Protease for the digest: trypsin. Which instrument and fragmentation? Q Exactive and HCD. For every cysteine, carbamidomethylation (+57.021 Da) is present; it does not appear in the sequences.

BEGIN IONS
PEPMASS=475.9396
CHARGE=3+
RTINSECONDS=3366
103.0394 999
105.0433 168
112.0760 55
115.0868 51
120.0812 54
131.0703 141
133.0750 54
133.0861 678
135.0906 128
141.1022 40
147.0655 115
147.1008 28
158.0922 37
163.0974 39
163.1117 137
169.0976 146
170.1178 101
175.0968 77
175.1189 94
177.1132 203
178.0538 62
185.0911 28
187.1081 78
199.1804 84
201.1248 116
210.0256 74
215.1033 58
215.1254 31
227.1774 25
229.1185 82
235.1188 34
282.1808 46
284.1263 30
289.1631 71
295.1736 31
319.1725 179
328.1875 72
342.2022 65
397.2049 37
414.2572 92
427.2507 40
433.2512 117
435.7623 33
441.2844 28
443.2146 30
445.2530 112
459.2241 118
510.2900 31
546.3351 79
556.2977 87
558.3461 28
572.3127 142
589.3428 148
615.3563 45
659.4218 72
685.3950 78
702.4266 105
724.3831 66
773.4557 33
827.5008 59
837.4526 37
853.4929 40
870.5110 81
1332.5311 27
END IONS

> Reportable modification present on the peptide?
Affirmative: citrullination on R10.

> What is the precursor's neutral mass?
Using (m/z − 1.00728) × 3, the mass is 1424.797 Da.

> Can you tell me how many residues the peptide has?
13 amino acid residues.

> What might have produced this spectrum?
VDILDPALLR(+0.98)SGR, probability 90%

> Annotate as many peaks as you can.
158.0922 y1-NH3, 175.1189 y1, 187.1081 a2, 215.1033 b2, 282.1808 int(PAL), 284.1263 int(DPA), 295.1736 y5^2+, 319.1725 y3, 328.1875 b3, 342.2022 int(DIL), 397.2049 int(LDPA), 427.2507 y8-NH3^2+, 435.7623 y8^2+, 459.2241 y4-NH3, 556.2977 b5, 572.3127 y5-NH3, 589.3428 y5, 685.3950 y6-NH3, 702.4266 y6, 724.3831 b7, 773.4557 y7, 853.4929 y8-NH3, 870.5110 y8

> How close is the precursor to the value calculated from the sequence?
Compared with the calculated m/z (475.9402), the error amounts to -1.2 ppm.

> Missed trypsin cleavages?
No site was missed.

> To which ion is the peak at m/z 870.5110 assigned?
The peak at m/z 870.5110 is assigned to y8, which represents the last 8 residues (PALLRSGR), charge 1+.